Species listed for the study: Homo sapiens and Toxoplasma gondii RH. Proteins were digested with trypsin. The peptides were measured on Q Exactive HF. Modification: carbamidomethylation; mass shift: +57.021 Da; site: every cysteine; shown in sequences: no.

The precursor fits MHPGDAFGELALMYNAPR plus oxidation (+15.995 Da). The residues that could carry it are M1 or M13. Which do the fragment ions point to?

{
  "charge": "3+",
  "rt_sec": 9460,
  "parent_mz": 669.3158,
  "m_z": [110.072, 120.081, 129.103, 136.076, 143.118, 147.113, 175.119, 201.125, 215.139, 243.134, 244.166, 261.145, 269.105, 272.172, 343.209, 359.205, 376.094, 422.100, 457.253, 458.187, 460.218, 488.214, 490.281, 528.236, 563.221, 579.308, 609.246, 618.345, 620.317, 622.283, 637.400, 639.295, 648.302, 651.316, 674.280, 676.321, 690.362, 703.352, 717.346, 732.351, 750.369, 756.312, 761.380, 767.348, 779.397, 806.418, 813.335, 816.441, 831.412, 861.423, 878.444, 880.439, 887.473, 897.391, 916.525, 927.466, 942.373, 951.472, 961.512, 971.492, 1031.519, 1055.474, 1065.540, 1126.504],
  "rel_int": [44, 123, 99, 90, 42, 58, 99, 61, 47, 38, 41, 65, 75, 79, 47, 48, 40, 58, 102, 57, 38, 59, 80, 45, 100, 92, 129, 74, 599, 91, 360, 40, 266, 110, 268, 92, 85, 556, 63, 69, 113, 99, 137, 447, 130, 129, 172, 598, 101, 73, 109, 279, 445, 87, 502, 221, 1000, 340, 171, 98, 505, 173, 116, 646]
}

It is M13, and not M1, that fits y6 at 767.348, b9 at 942.373 and b11 at 1126.504. The modification lies on M13, hence MHPGDAFGELALM(ox)YNAPR.

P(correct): 0.99
Interpreted peaks: 175.119 (y1); 272.172 (y2); 343.209 (y3); 457.253 (y4); 620.317 (y5); 767.348 (y6); 880.439 (y7); 951.472 (y8); 269.105 (b2); 609.246 (b6); 756.312 (b7); 813.335 (b8); 942.373 (b9); 1055.474 (b10); 528.236 (b10++); 1126.504 (b11); 703.352 (y6-CH4SO); 816.441 (y7-CH4SO); 887.473 (y8-CH4SO); 215.139 (internal EL-CO); 243.134 (internal EL); 488.214 (internal PGDAF); 110.072 (imm H); 120.081 (imm F); 136.076 (imm Y)